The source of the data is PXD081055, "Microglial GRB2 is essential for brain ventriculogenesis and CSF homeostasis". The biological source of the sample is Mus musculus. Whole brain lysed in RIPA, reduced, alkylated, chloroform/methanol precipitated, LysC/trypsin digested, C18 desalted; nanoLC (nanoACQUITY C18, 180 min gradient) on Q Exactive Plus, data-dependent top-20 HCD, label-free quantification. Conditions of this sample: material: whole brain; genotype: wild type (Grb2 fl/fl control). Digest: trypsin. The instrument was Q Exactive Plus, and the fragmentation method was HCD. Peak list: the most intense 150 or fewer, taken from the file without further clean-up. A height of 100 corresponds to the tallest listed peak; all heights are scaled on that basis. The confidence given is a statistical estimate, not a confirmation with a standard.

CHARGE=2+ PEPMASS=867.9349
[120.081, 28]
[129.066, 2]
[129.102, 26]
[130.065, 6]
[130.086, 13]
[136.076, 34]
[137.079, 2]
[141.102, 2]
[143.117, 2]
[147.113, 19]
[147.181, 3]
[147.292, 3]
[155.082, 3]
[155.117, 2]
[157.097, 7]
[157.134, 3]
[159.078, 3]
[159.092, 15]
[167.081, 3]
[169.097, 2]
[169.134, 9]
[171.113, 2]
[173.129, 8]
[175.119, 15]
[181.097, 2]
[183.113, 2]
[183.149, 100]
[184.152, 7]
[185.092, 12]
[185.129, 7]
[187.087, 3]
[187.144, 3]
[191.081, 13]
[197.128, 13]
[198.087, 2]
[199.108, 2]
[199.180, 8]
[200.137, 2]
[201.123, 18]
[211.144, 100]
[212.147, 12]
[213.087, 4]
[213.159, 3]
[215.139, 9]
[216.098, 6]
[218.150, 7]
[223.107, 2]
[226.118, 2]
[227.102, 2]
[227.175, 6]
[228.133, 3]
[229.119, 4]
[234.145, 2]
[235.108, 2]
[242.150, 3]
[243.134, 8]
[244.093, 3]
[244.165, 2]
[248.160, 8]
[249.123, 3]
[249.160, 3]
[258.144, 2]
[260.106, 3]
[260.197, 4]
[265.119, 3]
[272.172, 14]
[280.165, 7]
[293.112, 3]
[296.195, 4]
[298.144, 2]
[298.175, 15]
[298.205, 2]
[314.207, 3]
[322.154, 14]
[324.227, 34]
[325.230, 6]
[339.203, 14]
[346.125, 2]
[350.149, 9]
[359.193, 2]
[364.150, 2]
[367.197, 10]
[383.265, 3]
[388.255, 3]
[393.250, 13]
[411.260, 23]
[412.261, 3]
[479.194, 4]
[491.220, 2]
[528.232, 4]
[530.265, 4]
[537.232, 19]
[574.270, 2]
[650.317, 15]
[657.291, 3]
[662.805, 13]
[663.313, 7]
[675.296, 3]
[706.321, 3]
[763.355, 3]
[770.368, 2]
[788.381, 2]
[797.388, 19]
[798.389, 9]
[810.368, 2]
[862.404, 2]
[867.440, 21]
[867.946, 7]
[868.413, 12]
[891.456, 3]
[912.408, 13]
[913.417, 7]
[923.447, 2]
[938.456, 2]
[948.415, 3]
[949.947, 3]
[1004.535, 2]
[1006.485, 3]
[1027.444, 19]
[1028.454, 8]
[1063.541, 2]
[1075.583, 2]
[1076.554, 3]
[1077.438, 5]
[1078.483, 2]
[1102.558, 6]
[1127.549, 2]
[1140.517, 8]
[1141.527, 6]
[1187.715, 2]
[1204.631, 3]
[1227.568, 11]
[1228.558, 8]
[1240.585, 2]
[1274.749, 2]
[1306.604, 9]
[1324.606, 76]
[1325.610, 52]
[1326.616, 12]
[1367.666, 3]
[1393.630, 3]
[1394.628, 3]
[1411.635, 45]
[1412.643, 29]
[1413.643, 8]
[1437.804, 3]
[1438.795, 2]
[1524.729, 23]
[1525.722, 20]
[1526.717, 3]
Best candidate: PLLSPSIDDFLC[Carbamidomethyl]ETK, 99%
Elemental formula: C77H123N17O26S | From protein: PEX5-related protein (Pex5l, Q8C437) | Protein positions: 17-31 | Species: Mus musculus | Measured neutral mass: 1733.855 Da | Stretches of unproven order: P1-L2, C12-E13
Peak identities:
a2	183.149
b2	211.144
y11	1324.606
y11 M+1	1325.610
y12	1411.635
b3	324.227
y12 M+1	1412.643
imm. F	120.081
y1-H2O	129.102
y13	1524.729
b4	411.260
y13 M+1	1525.722
y6	797.388
y8	1027.444
y1	147.113
y4	537.232
internal LS	201.123
internal LSP	298.175
y5	650.317
b4-H2O	393.250
y7	912.408
y1-NH3	130.086
y11++	662.805
y11 M+2	1326.616
internal SP	185.092
b2 M+1	212.147
y10	1227.568
y11-H2O	1306.604
y6 M+1	798.389
y8 M+1	1028.454
internal LL-CO	199.180
y2	248.160
y9	1140.517
internal LS-CO	173.129
y12 M+2	1413.643
y7 M+1	913.417
a2 M+1	184.152
internal LSP-H2O	280.165
internal SP-CO	157.097
internal LL	227.175
y9 M+1	1141.527
b3 M+1	325.230
internal LLS-H2O	296.195
internal ID	229.119
internal PSIDD	528.232
internal SP-H2O	167.081
y12++	706.321
y12-NH3	1394.628
internal PSIDDF	675.296
b4 M+1	412.261
y12-H2O	1393.630
a4	383.265
internal LLS	314.207
y13 M+2	1526.717
y3-H2O	359.193
internal LS-H2O	183.113